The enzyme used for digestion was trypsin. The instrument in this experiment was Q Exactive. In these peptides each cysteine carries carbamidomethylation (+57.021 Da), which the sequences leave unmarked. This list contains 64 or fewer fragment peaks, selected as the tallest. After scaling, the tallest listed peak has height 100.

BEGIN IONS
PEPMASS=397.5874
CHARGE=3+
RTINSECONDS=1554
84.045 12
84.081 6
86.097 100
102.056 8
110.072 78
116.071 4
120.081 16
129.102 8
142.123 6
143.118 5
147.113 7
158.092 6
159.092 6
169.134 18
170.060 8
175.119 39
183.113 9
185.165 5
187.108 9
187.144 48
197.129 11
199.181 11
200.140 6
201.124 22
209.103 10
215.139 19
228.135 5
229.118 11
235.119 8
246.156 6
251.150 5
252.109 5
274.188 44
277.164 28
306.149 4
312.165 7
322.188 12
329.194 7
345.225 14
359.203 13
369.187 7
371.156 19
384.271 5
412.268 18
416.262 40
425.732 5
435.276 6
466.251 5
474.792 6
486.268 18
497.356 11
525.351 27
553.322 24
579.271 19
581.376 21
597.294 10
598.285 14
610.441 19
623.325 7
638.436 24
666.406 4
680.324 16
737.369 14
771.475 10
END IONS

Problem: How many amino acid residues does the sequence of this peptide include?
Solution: It contains 11 residues.

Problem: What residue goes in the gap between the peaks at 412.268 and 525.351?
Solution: The interval measures 113.083 and matches leucine or isoleucine (L/I), residue mass 113.084.

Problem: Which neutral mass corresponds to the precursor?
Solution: Using (m/z − 1.00728) × 3, the mass is 1189.740 Da.

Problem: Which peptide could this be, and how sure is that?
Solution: {"RGVVLLHAGIR": "99%"}

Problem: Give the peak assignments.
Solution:
m/z 86.097: imm. L/I
m/z 110.072: imm. H
m/z 158.092: y1-NH3
m/z 175.119: y1
m/z 209.103: internal-HA
m/z 251.150: internal-LH
m/z 277.164: y5^2+
m/z 322.188: internal-LHA
m/z 345.225: y3
m/z 384.271: a4
m/z 412.268: b4
m/z 416.262: y4
m/z 497.356: a5
m/z 525.351: b5
m/z 553.322: y5
m/z 610.441: a6
m/z 638.436: b6
m/z 666.406: y6

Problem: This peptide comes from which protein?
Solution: N-acetyltransferase domain-containing protein (FRAAL4900, Q0RG48), residues 883 to 893.

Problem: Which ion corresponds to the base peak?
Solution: m/z 86.097 is labelled imm. L/I, which refers to the immonium ion of leucine or isoleucine.